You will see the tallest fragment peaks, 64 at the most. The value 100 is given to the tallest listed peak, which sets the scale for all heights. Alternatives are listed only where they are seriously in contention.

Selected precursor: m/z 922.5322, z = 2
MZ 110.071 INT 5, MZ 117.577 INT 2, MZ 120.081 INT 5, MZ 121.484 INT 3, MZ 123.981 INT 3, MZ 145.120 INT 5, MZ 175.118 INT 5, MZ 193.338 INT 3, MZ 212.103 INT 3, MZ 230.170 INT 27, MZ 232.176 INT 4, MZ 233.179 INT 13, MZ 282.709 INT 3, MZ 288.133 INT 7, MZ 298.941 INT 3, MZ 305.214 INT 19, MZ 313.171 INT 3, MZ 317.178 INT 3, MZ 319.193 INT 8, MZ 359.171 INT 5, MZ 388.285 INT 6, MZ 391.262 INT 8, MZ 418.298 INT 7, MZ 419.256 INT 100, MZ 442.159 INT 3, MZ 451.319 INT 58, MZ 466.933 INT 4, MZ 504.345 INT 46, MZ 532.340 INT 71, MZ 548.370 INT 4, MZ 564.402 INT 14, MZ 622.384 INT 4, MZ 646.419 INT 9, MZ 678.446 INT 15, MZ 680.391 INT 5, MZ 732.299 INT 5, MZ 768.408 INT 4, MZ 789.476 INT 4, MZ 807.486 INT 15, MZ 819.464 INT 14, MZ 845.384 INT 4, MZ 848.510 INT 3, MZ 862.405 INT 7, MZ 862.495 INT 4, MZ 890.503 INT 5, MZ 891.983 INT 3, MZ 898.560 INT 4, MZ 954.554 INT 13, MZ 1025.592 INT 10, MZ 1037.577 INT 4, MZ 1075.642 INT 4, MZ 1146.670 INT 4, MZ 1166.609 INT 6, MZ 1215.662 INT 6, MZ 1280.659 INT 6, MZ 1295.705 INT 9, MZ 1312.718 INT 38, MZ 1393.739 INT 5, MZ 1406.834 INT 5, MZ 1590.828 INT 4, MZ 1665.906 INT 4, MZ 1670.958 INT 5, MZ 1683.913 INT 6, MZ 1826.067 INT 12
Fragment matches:
y1 451.319
y2 564.402
y3 678.446
y4 807.486
y5 954.554
y6 1025.592
y7 1215.662
y8 1312.718
b1 419.256
b2 532.340
b4 819.464
b5 890.503
b6 1037.577
b7 1166.609
b8 1280.659
b9 1393.739
y4-H2O 789.476
a1 391.262
a2 504.345
int. PW(kyn) 288.133
int. PW(kyn)A 359.171
imm F 120.081
whole tag 305.214
Likeliest peptide: (tmtpro)-NIPW(kyn)AFENIK(tmtpro), strong
Modified residues: a TMTpro tag on the N-terminus, oxidation to kynurenine on W4 and a TMTpro tag on K10
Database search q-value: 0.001
Protein match: Protein mono-ADP-ribosyltransferase PARP4 (Parp4, E9PYK3)
Residues: 1907-1916
Species: Mus musculus
Measured neutral mass: 1843.050 Da
Order not fixed by the main ion series: none

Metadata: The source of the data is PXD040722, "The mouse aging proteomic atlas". The sample was prepared from Mus musculus. Sample conditions: strain: C57BL/6J; genotype: wild type; mixed in run: ages 6, 15, 24 and 30 months. Digestion enzyme: trypsin. MS/MS acquired on Orbitrap Fusion Lumos.